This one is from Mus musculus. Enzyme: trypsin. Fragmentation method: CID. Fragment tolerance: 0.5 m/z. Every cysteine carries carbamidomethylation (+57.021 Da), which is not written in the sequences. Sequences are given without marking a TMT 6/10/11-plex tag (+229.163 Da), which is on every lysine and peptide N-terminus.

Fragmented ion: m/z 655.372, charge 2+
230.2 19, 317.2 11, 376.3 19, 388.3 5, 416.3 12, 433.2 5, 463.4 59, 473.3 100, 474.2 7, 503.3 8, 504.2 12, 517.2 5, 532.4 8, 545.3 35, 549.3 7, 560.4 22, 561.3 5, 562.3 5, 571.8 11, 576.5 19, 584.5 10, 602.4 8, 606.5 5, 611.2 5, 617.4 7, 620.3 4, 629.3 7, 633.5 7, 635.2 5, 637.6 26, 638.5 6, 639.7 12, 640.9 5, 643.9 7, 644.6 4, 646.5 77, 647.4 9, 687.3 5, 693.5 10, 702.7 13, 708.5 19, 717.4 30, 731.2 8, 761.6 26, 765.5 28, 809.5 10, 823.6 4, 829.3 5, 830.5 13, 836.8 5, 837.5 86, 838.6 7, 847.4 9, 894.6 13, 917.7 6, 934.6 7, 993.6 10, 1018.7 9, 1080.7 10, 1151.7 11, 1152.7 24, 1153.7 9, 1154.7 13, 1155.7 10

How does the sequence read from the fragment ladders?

The precursor m/z of 655.372 at charge 2+ translates to a neutral mass of 1308.729 Da.

y series read C-terminus first; origin at water plus a proton (19.018):
y1 376.3: +357.3 = K(+229.16)
y2 473.3: +97.0 = P
y3 602.4: +129.1 = E
y4 765.5: +163.1 = Y
y6 993.6: +228.1 = a gap that fits D + L/I, or E + V, or M + P, or N + N (order open)
Remaining mass between the last y ion and MH+: 316.1 = S with the terminal +229.16

b series read N-terminus first; origin at a proton (1.007):
b1 317.2: +316.2 = S with the terminal +229.16
b3 545.3: +228.1 = a gap that fits D + L/I, or E + V, or M + P, or N + N (order open)
b4 708.5: +163.2 = Y
b5 837.5: +129.0 = E
b6 934.6: +97.1 = P
Subtracting water and the last b ion from MH+: 357.1 = K(+229.16)

These steps get as far as S<228.1>YEPK, leaving the gaps open.

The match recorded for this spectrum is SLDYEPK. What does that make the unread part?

228.1 Da is LD, whose residues add up to 228.111.
Its calculated mass is 1308.733 Da, and the precursor gives 1308.729.

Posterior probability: 0.95
Labelled peaks: 317.2 [b1]; 376.3 [y1]; 473.3 [y2]; 474.2 [y2 M+1]; 517.2 [a3]; 545.3 [b3]; 584.5 [y3-H2O]; 602.4 [y3]; 646.5 [parent-H2O^2]; 708.5 [b4]; 765.5 [y4]; 837.5 [b5]; 838.6 [b5 M+1]; 934.6 [b6]; 993.6 [y6]